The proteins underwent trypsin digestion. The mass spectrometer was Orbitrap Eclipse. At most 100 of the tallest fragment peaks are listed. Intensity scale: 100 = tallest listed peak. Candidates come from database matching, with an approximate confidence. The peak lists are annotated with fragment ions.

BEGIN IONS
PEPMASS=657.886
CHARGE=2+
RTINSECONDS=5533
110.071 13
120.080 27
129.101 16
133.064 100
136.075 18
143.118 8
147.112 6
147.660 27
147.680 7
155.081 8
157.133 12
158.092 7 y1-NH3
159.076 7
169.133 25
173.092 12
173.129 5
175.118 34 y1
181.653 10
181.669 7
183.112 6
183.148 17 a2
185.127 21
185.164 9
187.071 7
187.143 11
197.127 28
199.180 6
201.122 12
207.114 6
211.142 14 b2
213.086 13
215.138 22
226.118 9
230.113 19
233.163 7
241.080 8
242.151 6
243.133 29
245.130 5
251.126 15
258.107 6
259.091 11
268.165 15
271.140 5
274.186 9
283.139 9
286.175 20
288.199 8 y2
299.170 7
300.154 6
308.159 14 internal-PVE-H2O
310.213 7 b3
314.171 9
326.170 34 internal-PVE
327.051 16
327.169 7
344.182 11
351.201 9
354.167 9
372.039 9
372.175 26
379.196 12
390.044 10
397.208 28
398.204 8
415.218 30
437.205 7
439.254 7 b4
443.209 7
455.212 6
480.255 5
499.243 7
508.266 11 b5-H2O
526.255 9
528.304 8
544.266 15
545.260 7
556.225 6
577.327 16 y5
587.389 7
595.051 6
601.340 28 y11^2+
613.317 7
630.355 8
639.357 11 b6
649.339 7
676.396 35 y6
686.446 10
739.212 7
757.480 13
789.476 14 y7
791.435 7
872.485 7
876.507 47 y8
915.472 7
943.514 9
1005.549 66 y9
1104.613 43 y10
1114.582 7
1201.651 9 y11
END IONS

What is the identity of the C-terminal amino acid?
Arginine [R].

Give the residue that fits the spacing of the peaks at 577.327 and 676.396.
A gap of 99.069 fits valine (V), residue mass 99.068.

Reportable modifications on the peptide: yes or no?
The answer is no.

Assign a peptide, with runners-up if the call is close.
1. LPVESLVTSTIR (very high)